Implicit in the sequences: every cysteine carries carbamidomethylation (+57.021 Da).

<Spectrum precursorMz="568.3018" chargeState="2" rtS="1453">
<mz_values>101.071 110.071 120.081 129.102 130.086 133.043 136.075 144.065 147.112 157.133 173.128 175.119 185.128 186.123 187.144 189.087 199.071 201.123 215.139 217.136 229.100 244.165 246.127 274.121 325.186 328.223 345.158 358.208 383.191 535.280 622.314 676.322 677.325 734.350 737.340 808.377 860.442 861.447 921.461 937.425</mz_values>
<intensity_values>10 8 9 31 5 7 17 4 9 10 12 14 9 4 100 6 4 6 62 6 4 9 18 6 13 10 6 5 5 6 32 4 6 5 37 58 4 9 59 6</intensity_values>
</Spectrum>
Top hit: TLLADSSTTAR [99%]
Calculated mass: 1134.5881 Da; Precursor error: +0.9 ppm; Explained intensity: 63%; Bond coverage: 6 of 10; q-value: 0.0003; From protein: Unconventional myosin-VIIa-like (LOC116295229, A0A6P8HR51); Position in protein: 1242-1252
Identified fragments:
- y1, 175.119
- y5, 535.280
- y6, 622.314
- y7, 737.340
- y8, 808.377
- y9, 921.461
- b2, 215.139
- b3, 328.223
- a2, 187.144
- LA-CO internal, 157.133
- LA internal, 185.128
- ST internal, 189.087

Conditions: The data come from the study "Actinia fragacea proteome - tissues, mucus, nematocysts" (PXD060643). The sample was sourced from Actinia fragacea. For digestion, trypsin was used. Acquisition instrument: Q Exactive HF.